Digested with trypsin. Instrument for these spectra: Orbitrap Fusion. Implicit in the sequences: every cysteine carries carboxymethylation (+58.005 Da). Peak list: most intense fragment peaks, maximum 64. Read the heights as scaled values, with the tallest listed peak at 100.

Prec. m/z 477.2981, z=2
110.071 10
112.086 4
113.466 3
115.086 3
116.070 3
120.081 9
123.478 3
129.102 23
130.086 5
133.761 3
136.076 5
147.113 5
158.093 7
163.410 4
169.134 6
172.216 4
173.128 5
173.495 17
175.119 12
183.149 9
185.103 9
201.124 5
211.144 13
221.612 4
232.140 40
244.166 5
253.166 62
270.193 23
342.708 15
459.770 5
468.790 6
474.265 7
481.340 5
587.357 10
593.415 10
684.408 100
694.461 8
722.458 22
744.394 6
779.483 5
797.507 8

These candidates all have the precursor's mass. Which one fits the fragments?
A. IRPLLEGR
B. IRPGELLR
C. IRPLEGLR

IRPLLEGR, option A.

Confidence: very high
Identified fragments: {"175.119": "y1", "232.140": "y2", "474.265": "y4", "587.357": "y5", "684.408": "y6", "342.708": "y6++", "270.193": "b2", "593.415": "b5", "722.458": "b6", "779.483": "b7", "158.093": "y1-NH3", "253.166": "b2-NH3", "694.461": "a6", "468.790": "p-NH3++", "183.149": "int(PL-CO)", "211.144": "int(PL)", "112.086": "immonium R-NH3"}